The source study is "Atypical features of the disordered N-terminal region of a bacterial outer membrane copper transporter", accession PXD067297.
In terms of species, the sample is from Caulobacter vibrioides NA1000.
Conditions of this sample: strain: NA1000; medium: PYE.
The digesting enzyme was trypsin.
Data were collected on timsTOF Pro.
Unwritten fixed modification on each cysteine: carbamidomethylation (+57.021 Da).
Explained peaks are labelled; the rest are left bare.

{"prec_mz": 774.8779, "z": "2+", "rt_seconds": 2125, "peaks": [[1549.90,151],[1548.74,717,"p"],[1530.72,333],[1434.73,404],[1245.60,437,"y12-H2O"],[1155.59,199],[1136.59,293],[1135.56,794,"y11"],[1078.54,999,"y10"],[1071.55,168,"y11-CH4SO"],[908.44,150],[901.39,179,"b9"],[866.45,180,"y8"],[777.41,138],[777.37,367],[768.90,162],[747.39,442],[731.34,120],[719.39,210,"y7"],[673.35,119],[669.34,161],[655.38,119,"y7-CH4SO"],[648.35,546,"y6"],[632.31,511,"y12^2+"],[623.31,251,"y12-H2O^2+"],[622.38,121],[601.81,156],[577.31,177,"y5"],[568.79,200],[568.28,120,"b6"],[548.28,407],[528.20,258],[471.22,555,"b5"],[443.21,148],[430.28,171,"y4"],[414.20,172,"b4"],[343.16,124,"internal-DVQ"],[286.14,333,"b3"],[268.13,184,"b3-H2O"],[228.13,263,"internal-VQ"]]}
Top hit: ADVQGPDFAAM[+15.9949]LAAR
Est. probability: 0.99
Formula: C66H105N19O22S
Error: +0.7 ppm
Explained intensity: 62%
Cleavages seen: 9 of 14
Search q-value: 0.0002
Protein match: Histidine phosphotransferase ChpT (chpT, A0A0H3CDR5)
Position in protein: 16-30
Precursor neutral mass: 1547.741 Da
Peptide ends: one end was not made by the enzyme